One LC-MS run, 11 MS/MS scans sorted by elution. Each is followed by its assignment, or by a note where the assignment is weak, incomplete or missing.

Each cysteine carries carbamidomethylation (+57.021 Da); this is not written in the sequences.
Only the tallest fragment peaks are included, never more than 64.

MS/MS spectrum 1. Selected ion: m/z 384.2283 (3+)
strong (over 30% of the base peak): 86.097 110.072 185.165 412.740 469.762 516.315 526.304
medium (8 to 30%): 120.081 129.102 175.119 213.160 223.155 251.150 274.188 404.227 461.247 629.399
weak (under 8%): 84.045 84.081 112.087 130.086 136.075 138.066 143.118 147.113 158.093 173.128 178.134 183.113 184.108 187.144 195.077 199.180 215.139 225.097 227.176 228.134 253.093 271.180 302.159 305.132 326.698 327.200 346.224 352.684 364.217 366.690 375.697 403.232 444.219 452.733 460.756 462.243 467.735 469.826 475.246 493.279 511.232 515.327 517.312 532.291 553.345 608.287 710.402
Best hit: VLNPGERPIR
Assignment confidence: fairly high, 90%
Modified residues: none
Chemical formula: C50H87N17O14
Calculated monoisotopic mass: 1149.6618 Da
Backbone bonds with an ion: 6 of 9
Organism: Psylliodes chrysocephalus
Precursor neutral mass: 1149.663 Da
What each peak is: 175.119 [y1], 271.180 [y4++], 364.217 [y6++], 412.740 [y7++], 469.762 [y8++], 526.304 [y9++], 213.160 [b2], 327.200 [b3], 158.093 [y1-NH3], 326.698 [y5-H2O++], 404.227 [y7-NH3++], 460.756 [y8-H2O++], 461.247 [y8-NH3++], 185.165 [a2], 228.134 [int(LN)], 84.045 [Imm-E-H2O], 86.097 [Imm-L/I], 112.087 [Imm-R-NH3]

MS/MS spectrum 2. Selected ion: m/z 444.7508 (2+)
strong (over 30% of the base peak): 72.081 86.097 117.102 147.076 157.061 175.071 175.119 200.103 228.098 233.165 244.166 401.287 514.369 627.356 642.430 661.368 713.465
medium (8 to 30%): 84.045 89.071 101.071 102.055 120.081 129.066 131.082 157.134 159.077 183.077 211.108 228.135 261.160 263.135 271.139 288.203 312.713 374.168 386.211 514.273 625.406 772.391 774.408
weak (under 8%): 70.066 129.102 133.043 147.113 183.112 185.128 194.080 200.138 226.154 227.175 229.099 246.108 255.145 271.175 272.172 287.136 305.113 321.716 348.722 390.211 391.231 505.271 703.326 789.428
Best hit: VQGVNFPK
Assignment confidence: fairly high, 90%
Modified residues: none
Chemical formula: C41H65N11O11
Calculated monoisotopic mass: 887.4865 Da
Backbone bonds with an ion: 6 of 7
Organism: Psylliodes chrysocephalus
Precursor neutral mass: 887.487 Da
What each peak is: 147.113 [y1], 244.166 [y2], 391.231 [y3], 505.271 [y4], 661.368 [y6], 789.428 [y7], 228.135 [b2], 129.102 [y1-H2O], 226.154 [y2-H2O], 772.391 [y7-NH3], 211.108 [b2-NH3], 200.138 [a2], 70.066 [Imm-P], 72.081 [Imm-V], 84.045 [Imm-Q-NH3], 101.071 [Imm-Q], 120.081 [Imm-F]
Likely also present: SSAQIILR [z=2] - 175.071 [b2], 175.119 [y1], 246.108 [b3], 288.203 [y2], 374.168 [b4], 401.287 [y3], 514.369 [y4], 642.430 [y5], 713.465 [y6]

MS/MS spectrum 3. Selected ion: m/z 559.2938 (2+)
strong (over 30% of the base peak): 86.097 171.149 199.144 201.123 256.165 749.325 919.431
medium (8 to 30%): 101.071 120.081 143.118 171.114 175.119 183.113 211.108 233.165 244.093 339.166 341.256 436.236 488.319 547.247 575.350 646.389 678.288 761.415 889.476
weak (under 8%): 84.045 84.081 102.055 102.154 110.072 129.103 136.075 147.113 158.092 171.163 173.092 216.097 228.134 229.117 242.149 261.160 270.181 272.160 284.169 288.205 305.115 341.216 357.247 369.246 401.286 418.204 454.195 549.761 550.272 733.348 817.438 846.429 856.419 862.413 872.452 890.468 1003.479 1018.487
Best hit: EVQDASSIIR
Assignment confidence: high, 99%
Modified residues: none
Chemical formula: C46H80N14O18
Calculated monoisotopic mass: 1116.5775 Da
Backbone bonds with an ion: 8 of 9
Organism: Psylliodes chrysocephalus
Precursor neutral mass: 1116.573 Da
What each peak is: 175.119 [y1], 288.205 [y2], 401.286 [y3], 488.319 [y4], 575.350 [y5], 646.389 [y6], 761.415 [y7], 889.476 [y8], 229.117 [b2], 158.092 [y1-NH3], 872.452 [y8-NH3], 436.236 [y8-H2O++], 211.108 [b2-H2O], 339.166 [b3-H2O], 454.195 [b4-H2O], 102.055 [a1], 201.123 [a2], 84.045 [Imm-E-H2O], 86.097 [Imm-L/I], 101.071 [Imm-Q]
Likely also present: VVGIAMENER [z=2] - 199.144 [b2], 256.165 [b3], 369.246 [b4], 418.204 [y3], 547.247 [y4], 678.288 [y5], 749.325 [y6], 862.413 [y7], 919.431 [y8]

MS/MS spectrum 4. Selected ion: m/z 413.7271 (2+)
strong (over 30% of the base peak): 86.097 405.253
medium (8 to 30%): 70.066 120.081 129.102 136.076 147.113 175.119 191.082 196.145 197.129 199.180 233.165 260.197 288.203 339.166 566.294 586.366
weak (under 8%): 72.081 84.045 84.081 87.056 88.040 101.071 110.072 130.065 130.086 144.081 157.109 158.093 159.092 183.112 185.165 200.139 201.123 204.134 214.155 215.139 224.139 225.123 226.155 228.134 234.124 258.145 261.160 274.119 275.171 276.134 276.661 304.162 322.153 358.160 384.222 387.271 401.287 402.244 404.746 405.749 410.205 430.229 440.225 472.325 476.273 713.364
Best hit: LFGSFQK
Assignment confidence: low, 45%
Lower-ranked matches: anything else (low, 55%)
Precursor neutral mass: 825.440 Da
What each peak is: 147.113 [y1], 275.171 [y2], 566.294 [y5], 713.364 [y6], 261.160 [b2], 129.102 [y1-H2O], 130.086 [y1-NH3], 258.145 [y2-NH3], 233.165 [a2], 84.045 [Imm-Q-NH3], 84.081 [Imm-K-NH3], 86.097 [Imm-L/I], 101.071 [Imm-Q], 120.081 [Imm-F]

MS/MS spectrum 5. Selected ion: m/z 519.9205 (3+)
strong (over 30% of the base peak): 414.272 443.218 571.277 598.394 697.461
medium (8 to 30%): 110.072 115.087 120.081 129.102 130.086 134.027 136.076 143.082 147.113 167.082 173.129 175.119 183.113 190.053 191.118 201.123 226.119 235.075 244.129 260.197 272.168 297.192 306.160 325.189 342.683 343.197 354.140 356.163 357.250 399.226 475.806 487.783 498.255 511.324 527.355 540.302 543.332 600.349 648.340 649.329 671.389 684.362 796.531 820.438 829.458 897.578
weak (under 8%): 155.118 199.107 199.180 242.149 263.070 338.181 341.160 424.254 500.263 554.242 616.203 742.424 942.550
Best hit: unknown
Precursor neutral mass: 1556.740 Da
Part of the spectrum fits: AATVVAIGPLK [z=2] - 143.082 [b2], 147.113 [y1], 244.129 [b3], 260.197 [y2], 343.197 [b4], 357.250 [y3], 414.272 [y4], 527.355 [y5], 598.394 [y6], 697.461 [y7], 796.531 [y8], 897.578 [y9]

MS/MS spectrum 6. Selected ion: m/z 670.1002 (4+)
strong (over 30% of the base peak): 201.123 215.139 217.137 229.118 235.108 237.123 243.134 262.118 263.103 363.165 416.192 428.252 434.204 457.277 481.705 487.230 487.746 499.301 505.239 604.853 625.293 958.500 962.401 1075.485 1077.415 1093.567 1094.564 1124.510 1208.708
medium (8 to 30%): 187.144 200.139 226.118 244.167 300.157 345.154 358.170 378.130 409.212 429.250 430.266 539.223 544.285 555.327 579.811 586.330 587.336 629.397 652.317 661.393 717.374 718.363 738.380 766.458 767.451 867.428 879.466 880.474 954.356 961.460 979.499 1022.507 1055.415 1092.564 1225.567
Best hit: no reliable match
Precursor neutral mass: 2676.372 Da

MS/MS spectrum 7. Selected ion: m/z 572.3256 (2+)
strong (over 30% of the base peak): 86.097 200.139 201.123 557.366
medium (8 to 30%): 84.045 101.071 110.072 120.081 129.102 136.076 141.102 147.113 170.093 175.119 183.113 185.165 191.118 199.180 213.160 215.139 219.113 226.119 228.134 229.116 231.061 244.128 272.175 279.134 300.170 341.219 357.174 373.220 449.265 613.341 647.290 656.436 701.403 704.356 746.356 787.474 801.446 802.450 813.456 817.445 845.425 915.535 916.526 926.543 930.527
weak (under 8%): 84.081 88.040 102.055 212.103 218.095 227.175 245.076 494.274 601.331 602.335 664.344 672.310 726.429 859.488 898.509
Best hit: DIQMVPTVIK
Assignment confidence: fairly high, 85%
Lower-ranked matches: anything else (very low, 15%)
Modified residues: none
Chemical formula: C51H90N12O15S
Calculated monoisotopic mass: 1142.6369 Da
Backbone bonds with an ion: 5 of 9
Organism: Psylliodes chrysocephalus
Precursor neutral mass: 1142.637 Da
What each peak is: 147.113 [y1], 557.366 [y5], 656.436 [y6], 787.474 [y7], 915.535 [y8], 229.116 [b2], 357.174 [b3], 129.102 [y1-H2O], 898.509 [y8-NH3], 449.265 [y8-H2O++], 88.040 [a1], 201.123 [a2], 84.045 [Imm-Q-NH3], 84.081 [Imm-K-NH3], 86.097 [Imm-L/I], 101.071 [Imm-Q]
Likely also present: NLLTVLDTPR [z=2] - 175.119 [y1], 228.134 [b2], 341.219 [b3], 373.220 [y3], 601.331 [y5], 801.446 [y7]

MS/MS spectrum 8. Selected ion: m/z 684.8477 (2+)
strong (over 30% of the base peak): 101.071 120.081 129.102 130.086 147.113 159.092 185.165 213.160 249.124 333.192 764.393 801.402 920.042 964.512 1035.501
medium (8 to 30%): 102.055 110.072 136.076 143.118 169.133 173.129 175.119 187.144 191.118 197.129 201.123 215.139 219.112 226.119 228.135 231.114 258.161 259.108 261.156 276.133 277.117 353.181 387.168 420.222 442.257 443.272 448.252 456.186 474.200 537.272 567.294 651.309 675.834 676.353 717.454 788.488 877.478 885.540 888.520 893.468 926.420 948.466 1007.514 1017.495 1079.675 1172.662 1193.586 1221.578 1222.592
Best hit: EFQSLLNFENK
Assignment confidence: fairly high, 90%
Modified residues: none
Chemical formula: C62H93N15O20
Calculated monoisotopic mass: 1367.6721 Da
Backbone bonds with an ion: 8 of 10
Organism: Psylliodes chrysocephalus
Precursor neutral mass: 1367.681 Da
What each peak is: 147.113 [y1], 261.156 [y2], 537.272 [y4], 651.309 [y5], 764.393 [y6], 877.478 [y7], 964.512 [y8], 277.117 [b2], 129.102 [y1-H2O], 130.086 [y1-NH3], 259.108 [b2-H2O], 387.168 [b3-H2O], 474.200 [b4-H2O], 102.055 [a1], 249.124 [a2], 675.834 [precursor-H2O++], 101.071 [Imm-Q], 120.081 [Imm-F]

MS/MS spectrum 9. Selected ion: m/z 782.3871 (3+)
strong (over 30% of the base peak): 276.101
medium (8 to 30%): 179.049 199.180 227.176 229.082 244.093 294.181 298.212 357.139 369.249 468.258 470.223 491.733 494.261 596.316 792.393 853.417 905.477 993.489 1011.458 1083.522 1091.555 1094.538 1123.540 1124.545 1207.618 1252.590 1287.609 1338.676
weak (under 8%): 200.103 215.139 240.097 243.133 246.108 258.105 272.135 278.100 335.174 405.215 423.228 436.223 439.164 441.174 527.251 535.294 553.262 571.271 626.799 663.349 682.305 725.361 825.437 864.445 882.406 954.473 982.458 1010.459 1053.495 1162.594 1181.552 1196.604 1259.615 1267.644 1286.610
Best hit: no confident match
Precursor neutral mass: 2344.139 Da

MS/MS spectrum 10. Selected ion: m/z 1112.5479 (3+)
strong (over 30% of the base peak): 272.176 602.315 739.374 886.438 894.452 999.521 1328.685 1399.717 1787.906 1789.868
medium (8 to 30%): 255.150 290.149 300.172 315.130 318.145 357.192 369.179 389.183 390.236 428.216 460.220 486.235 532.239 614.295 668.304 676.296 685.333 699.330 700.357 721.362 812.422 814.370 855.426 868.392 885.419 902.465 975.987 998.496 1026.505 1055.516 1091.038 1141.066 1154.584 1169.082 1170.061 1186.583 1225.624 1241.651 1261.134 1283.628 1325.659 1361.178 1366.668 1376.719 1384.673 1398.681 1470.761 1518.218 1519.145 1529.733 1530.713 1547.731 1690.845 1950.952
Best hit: unknown
Precursor neutral mass: 3334.622 Da

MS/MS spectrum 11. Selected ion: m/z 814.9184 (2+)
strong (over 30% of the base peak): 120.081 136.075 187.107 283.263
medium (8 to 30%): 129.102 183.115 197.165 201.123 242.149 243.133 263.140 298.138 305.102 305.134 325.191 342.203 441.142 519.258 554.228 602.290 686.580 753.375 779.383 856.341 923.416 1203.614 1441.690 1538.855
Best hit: unassigned
Precursor neutral mass: 1627.822 Da

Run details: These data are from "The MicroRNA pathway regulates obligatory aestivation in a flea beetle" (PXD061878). The biological material was derived from Psylliodes chrysocephalus. Experimental condition: material: whole body, adult females (pool of 4). The protein sample was treated with trypsin for digestion. The spectra come from Q Exactive, and fragmentation was by HCD.